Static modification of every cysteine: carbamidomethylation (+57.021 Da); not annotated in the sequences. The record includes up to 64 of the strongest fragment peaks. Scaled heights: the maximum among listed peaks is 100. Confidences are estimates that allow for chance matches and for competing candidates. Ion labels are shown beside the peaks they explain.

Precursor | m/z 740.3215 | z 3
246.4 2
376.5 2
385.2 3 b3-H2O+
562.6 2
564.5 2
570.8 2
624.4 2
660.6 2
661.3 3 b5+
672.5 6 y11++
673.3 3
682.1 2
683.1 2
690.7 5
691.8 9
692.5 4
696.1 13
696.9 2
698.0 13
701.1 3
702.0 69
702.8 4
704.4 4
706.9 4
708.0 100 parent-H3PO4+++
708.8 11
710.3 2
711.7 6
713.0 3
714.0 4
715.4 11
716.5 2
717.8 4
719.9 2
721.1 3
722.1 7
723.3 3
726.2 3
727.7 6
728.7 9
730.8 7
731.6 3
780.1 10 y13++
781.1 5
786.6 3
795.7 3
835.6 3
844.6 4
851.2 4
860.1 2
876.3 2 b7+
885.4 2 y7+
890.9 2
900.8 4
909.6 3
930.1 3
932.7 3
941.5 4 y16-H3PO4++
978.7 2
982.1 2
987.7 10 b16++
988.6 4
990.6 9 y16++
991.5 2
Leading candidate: [Gln->pyro-Glu]-QKYEESQSELESS[Phospho]QKEAR
Estimated confidence: 50%
Next best: [Gln->pyro-Glu]-QKYEESQSELES[Phospho]SQKEAR, probability 45%
These differ only in where the modification sits.
Measured neutral mass: 2217.943 Da

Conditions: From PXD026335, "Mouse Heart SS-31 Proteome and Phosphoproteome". The sample was sourced from Mus musculus. The study asks how aging changes the heart proteome and phosphoproteome in mice, and whether the mitochondria-targeted peptide elamipretide (SS-31) reverses these changes. Hearts from young mice, old mice, and old mice treated with elamipretide for 8 weeks were analysed by label-free shotgun proteomics. Conditions of this sample: material: heart; extract: phosphopeptide enrichment (Fe-IMAC); method: LTQ Orbitrap Velos, CID ion trap MS/MS. Proteolytic enzyme: trypsin. Fragmentation technique: CID. Fragments were measured at unit resolution, so match them within 0.5 m/z.